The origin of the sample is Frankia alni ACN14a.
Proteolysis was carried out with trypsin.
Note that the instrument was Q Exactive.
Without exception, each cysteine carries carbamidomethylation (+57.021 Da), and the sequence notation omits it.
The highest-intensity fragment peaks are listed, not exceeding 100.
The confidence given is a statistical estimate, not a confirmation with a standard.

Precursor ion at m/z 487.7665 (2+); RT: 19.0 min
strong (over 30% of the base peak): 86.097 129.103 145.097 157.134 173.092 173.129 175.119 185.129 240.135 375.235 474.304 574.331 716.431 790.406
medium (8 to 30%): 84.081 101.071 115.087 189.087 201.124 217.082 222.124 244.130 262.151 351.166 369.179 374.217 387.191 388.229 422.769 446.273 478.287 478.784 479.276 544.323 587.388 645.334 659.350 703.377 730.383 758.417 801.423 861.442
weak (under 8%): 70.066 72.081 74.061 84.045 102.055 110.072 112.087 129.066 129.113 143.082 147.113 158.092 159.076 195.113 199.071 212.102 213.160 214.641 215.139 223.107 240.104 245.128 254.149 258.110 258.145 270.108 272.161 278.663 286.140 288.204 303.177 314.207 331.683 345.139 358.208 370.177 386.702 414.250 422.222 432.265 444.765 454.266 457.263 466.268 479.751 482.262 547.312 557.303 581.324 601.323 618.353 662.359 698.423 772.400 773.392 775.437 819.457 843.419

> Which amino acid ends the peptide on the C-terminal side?
R, arginine.

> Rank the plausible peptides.
1) LASEQASLR [99%]

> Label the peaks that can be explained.
175.119: y1, 288.204: y2, 375.235: y3, 446.273: y4, 574.331: y5, 703.377: y6, 790.406: y7, 861.442: y8, 185.129: b2, 272.161: b3, 158.092: y1-NH3, 358.208: y3-NH3, 557.303: y5-NH3, 278.663: y5-H2O 2+, 772.400: y7-H2O, 386.702: y7-H2O 2+, 387.191: y7-NH3 2+, 422.222: y8-H2O 2+, 254.149: b3-H2O, 157.134: a2, 345.139: internal SEQ, 84.045: imm E-H2O, 86.097: imm L/I, 101.071: imm Q, 102.055: imm E, 112.087: imm R-NH3, 129.113: imm R

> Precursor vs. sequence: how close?
m/z calculated: 487.7669. Resulting error: -0.8 ppm.

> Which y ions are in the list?
y1, y2, y3, y4, y5, y6, y7 and y8.

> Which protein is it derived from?
histidine kinase (FRAAL1148, Q0RRK7), residues 459 to 467.

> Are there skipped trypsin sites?
Missed cleavages: none.